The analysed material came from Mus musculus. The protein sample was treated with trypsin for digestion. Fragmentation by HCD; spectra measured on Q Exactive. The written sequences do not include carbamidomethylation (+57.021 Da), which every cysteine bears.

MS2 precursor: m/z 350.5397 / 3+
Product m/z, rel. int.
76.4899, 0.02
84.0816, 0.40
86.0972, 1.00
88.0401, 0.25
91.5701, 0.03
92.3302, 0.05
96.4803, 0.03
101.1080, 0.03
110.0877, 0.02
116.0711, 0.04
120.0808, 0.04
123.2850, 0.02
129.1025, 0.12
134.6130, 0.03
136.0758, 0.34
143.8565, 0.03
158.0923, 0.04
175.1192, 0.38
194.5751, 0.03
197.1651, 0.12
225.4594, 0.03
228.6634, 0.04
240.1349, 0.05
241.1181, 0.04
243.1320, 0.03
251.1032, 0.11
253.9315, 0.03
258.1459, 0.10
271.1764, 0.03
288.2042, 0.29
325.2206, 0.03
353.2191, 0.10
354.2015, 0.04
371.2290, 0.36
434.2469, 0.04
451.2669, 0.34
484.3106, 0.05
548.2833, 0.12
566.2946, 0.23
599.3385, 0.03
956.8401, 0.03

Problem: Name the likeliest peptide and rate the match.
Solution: KELIDYLR, probability 0.99

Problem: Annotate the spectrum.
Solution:
* 84.0816 = Imm-K-17
* 86.0972 = Imm-L/I
* 88.0401 = Imm-D
* 101.1080 = a1
* 136.0758 = Imm-Y
* 158.0923 = y1-17
* 175.1192 = y1
* 240.1349 = b2-18
* 241.1181 = b2-17
* 243.1320 = int EL
* 258.1459 = b2
* 271.1764 = y2-17
* 288.2042 = y2
* 353.2191 = b3-18
* 354.2015 = b3-17
* 371.2290 = b3
* 434.2469 = y3-17
* 451.2669 = y3
* 484.3106 = b4
* 548.2833 = y4-18
* 566.2946 = y4
* 599.3385 = b5

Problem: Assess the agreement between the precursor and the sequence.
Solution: The m/z should be 350.5378 in theory, so the error is +5.3 ppm.

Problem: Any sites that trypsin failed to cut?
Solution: 1, namely after K1.

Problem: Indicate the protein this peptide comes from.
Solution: Serine palmitoyltransferase 2 (Sptlc2, P97363), residues 390 to 397; it is shared, with other genes numbering 1.